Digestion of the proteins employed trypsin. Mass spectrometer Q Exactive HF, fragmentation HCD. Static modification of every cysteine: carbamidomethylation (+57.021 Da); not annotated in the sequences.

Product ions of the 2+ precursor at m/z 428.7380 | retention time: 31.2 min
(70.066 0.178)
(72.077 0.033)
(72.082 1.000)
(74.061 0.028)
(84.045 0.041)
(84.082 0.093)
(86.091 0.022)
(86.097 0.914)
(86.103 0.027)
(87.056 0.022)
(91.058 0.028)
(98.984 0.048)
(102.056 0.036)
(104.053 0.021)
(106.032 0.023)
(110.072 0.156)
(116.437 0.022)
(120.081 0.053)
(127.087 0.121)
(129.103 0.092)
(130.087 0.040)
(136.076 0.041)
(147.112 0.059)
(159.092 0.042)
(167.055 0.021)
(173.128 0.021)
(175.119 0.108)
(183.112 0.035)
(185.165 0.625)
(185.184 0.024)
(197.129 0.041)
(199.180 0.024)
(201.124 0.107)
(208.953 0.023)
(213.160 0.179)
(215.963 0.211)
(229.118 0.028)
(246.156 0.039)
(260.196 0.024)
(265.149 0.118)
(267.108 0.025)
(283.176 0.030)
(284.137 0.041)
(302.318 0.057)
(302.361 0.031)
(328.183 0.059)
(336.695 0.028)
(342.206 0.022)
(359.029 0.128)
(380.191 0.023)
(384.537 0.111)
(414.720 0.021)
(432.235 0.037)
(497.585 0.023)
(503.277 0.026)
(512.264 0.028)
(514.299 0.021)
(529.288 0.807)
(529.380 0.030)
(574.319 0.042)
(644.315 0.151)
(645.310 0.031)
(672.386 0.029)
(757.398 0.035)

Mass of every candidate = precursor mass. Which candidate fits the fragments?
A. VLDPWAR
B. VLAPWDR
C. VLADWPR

Answer: A
b and y ions that find a matching peak: 9 for A, 4 for B and 4 for C.

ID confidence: 99%
What each peak is:
70.066 imm P
72.082 imm V
86.097 imm L/I
159.092 imm W
175.119 y1
185.165 a2
201.124 internal-LD-CO
213.160 b2
229.118 internal-LD
246.156 y2
265.149 y4^2
328.183 b3
432.235 y3
512.264 y4-NH3
529.288 y4
644.315 y5
757.398 y6